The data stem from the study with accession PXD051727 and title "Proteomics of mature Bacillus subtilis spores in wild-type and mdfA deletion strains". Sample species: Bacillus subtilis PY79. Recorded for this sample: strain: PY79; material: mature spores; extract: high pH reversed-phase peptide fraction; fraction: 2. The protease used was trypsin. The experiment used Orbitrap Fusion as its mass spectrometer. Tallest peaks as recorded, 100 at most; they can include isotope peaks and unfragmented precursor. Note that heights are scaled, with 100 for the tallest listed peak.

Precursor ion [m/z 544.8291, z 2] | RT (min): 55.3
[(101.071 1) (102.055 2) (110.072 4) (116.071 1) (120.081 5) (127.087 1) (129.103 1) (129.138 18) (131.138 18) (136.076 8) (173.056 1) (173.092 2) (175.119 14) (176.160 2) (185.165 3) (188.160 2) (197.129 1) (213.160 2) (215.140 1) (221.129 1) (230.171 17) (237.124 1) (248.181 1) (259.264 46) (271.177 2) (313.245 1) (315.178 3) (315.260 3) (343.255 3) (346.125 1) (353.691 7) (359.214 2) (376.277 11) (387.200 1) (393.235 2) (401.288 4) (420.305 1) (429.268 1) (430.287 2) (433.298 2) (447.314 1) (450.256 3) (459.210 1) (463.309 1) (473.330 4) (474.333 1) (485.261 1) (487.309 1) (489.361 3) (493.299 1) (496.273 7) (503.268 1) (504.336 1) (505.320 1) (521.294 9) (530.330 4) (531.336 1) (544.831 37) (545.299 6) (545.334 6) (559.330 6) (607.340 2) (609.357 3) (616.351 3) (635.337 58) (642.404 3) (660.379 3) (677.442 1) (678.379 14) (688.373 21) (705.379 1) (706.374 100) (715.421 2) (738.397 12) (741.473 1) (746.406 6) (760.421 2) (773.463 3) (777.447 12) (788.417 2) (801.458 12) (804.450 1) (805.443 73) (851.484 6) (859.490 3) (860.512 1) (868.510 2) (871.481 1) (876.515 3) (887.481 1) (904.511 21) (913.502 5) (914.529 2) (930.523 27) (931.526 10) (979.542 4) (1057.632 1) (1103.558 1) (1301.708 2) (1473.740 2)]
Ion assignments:
* 175.119 = y1
* 401.288 = y3
* 530.330 = y4
* 746.406 = y6
* 343.255 = b1
* 430.287 = b2
* 559.330 = b3
* 688.373 = b4
* 801.458 = b5
* 271.177 = y2-NH3
* 315.260 = a1
* 660.379 = a4
* 773.463 = a5
* 544.831 = prec^2
* 102.055 = imm(E)
* 230.171 = tag ion
* 129.138 = reporter
* 131.138 = reporter
* 531.336 = y4 13C
* 545.334 = prec^2 13C
Proposed sequence: (tmt)-LSEELLR
Probability correct: 90%
Runners-up: none found
PTMs: a TMT 6/10/11-plex tag on the N-terminus
Mass error: -0.3 ppm
Matched intensity: 25%
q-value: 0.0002
Observed mass: 1087.644 Da
Order taken from the database: none